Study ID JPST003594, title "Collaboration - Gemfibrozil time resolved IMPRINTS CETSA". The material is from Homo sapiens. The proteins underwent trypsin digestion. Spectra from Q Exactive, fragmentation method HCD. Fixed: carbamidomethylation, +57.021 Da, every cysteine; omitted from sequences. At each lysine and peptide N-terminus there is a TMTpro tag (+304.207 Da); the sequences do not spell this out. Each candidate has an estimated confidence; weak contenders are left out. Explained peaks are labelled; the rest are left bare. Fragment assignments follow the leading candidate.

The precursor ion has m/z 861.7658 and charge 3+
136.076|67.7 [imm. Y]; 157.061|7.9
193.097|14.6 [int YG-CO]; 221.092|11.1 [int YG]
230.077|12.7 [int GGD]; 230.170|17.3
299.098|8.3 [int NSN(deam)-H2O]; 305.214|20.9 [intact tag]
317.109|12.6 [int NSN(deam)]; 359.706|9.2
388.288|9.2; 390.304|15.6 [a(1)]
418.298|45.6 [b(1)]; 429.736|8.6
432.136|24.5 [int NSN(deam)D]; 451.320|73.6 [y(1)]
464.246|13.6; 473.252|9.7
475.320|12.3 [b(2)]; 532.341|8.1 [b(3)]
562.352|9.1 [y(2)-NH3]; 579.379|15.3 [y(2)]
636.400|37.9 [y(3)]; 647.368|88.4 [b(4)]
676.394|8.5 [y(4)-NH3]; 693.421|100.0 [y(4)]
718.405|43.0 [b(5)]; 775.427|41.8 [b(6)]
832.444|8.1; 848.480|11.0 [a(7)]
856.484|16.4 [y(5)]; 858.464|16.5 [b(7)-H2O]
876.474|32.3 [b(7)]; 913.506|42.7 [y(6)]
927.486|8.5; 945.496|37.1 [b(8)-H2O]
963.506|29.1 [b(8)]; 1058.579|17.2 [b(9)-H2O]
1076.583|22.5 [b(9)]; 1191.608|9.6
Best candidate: IGGDAGTSLNSN(deam)DYGYGGQK (tentative); or IGGDAGTSLN(deam)SNDYGYGGQK (doubtful)
Organism: Homo sapiens